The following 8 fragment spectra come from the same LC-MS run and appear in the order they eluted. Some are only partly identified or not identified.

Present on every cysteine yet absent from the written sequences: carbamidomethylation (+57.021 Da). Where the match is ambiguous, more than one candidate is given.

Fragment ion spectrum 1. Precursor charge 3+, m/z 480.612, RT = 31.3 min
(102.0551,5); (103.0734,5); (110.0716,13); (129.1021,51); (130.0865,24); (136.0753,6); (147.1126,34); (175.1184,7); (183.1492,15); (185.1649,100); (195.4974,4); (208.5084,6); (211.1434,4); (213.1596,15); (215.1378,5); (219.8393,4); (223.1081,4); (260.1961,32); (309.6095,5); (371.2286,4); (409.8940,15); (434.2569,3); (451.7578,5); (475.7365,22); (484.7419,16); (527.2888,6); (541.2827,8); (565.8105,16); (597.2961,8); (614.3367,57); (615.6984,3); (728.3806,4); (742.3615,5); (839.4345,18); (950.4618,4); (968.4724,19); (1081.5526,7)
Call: VIPLDRDNKELK - good, 90%
PTMs: none
Bonds covered: 5 of 11
Protein's organism: Homo sapiens
Matched peaks:
* 102.06 = imm(E)
* 129.10 = y1-H2O
* 130.09 = y1-NH3
* 147.11 = y1
* 183.15 = internal IP-CO
* 185.16 = a2
* 211.14 = internal IP
* 213.16 = b2
* 260.20 = y2
* 371.23 = y3-H2O
* 409.89 = y10³⁺
* 451.76 = y7²⁺
* 565.81 = y9²⁺
* 597.30 = internal PLDRD
* 614.34 = y10²⁺

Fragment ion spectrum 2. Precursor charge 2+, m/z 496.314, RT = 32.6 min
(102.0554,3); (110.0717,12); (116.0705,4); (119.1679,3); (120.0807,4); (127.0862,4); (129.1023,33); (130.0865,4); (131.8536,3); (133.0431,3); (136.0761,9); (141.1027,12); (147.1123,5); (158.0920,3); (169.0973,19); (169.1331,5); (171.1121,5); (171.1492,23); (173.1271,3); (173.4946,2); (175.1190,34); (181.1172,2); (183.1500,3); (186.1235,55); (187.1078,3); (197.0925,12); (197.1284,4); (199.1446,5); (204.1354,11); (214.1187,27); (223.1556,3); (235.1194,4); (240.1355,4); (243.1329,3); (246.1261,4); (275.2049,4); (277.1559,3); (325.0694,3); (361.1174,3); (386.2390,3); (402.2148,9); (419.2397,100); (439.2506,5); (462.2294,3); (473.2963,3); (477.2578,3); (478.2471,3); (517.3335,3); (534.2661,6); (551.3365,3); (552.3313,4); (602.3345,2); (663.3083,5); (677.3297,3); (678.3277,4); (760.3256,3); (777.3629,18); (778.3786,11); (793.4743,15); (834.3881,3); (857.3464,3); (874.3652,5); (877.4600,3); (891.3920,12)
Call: VVYILEKK - good, 90%
PTMs: none
Bonds covered: 4 of 7
Protein's organism: Homo sapiens
Matched peaks:
* 102.06 = imm(E)
* 129.10 = y1-H2O
* 130.09 = y1-NH3
* 136.08 = imm(Y)
* 147.11 = y1
* 171.15 = a2
* 199.14 = b2
* 275.20 = y2
* 386.24 = y3-H2O
* 517.33 = y4
* 793.47 = y6

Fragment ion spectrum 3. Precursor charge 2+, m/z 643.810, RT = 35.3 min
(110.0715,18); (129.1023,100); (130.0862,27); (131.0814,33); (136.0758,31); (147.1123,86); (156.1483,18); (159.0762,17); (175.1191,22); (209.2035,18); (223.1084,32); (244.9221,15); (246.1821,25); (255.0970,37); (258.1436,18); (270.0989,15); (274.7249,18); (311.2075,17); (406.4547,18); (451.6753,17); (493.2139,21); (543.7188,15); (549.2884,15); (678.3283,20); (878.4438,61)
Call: SASYSLESTDVK - firm, 99%
PTMs: none
Bonds covered: 6 of 11
Protein's organism: Homo sapiens
Matched peaks:
* 129.10 = y1-H2O
* 130.09 = y1-NH3
* 131.08 = a2
* 136.08 = imm(Y)
* 147.11 = y1
* 159.08 = b2
* 246.18 = y2
* 549.29 = y5
* 678.33 = y6
* 878.44 = y8

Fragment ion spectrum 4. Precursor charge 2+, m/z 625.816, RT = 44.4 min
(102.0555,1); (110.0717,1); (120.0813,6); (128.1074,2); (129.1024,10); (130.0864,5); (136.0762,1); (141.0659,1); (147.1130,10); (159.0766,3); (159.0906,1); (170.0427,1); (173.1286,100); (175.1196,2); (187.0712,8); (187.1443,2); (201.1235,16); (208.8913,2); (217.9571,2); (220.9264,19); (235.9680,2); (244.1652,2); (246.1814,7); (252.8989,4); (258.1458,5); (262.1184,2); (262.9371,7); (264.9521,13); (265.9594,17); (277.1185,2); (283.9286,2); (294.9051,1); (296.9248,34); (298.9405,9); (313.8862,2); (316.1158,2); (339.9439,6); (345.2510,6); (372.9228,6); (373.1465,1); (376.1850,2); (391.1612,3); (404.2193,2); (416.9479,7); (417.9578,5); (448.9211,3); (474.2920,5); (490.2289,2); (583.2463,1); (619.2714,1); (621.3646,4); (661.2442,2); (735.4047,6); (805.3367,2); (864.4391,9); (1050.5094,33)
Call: SLGEENFEVVK - firm, 99%
PTMs: none
Bonds covered: 9 of 10
Protein's organism: Homo sapiens
Matched peaks:
* 102.06 = imm(E)
* 120.08 = imm(F)
* 129.10 = y1-H2O
* 130.09 = y1-NH3
* 147.11 = y1
* 159.08 = internal GE-CO
* 173.13 = a2
* 187.07 = internal GE
* 201.12 = b2
* 246.18 = y2
* 258.15 = b3
* 262.12 = internal NF
* 277.12 = internal FE
* 316.12 = internal GEE
* 345.25 = y3
* 376.19 = internal FEV
* 391.16 = internal ENF
* 474.29 = y4
* 490.23 = internal NFEV
* 621.36 = y5
* 735.40 = y6
* 864.44 = y7
* 1050.51 = y9

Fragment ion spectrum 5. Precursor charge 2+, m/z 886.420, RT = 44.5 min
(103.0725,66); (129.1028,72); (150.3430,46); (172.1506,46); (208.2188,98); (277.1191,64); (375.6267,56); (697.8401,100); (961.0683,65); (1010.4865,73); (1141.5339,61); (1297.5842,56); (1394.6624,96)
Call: FETPGVMQFSSEEKR - good, 90%
PTMs: none
Bonds covered: 4 of 14
Protein's organism: Homo sapiens
Matched peaks:
* 277.12 = b2
* 697.84 = y12²⁺
* 1010.49 = y8
* 1141.53 = y9
* 1394.66 = y12

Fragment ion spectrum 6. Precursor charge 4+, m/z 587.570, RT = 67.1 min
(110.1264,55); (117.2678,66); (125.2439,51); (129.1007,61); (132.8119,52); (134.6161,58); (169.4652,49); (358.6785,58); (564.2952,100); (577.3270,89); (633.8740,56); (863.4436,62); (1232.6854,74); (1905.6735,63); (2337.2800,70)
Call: ARKELLELEALSMAVESTGTAK - tentative, 60%; alternatively none of these - tentative, 40%
Matched peaks:
* 129.10 = y1-H2O
* 564.30 = y6
* 577.33 = b10²⁺
* 633.87 = b11²⁺
* 863.44 = y9

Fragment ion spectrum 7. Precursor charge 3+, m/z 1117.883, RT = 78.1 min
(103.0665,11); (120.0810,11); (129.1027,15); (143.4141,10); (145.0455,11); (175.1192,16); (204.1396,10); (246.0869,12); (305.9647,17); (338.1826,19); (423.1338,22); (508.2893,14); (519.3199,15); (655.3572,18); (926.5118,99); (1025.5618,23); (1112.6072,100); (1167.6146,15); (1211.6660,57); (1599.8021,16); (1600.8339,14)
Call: GKYVVCFDPLDGSSNIDCLVSVGTIFGIYR - good, 90%
PTMs: only the fixed ones
Bonds covered: 8 of 29
Protein's organism: Homo sapiens
Matched peaks:
* 120.08 = imm(F)
* 175.12 = y1
* 338.18 = y2
* 423.13 = internal CFD
* 508.29 = y4
* 655.36 = y5
* 926.51 = y8
* 1112.61 = y10
* 1211.67 = y11
* 1599.80 = y14

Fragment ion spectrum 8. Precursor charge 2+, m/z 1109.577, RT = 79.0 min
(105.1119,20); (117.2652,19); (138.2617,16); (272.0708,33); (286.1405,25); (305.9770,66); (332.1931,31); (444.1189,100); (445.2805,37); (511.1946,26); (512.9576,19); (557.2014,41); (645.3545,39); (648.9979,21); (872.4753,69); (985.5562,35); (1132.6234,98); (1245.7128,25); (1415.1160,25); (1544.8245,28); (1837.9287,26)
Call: ECDGLVDALIFIVQAEIGQK - good, 90%
PTMs: only the fixed ones
Bonds covered: 7 of 19
Protein's organism: Homo sapiens
Matched peaks:
* 272.07 = b2-H2O
* 286.14 = internal DGL
* 332.19 = y3
* 444.12 = b4-H2O
* 445.28 = y4
* 557.20 = b5-H2O
* 645.35 = y6
* 872.48 = y8
* 985.56 = y9
* 1132.62 = y10
* 1245.71 = y11

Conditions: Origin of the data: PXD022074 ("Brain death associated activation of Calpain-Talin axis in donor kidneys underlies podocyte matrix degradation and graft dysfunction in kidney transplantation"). Sample origin: Homo sapiens. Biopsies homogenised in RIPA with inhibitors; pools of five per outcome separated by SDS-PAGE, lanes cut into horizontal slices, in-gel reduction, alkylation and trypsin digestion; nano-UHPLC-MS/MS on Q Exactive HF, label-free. Conditions of this sample: run type: fraction series; material: kidney cortex biopsy, pooled; fraction: gel slice 07. The peptides come from proteins digested with trypsin. What were the spectra measured on? Q Exactive HF.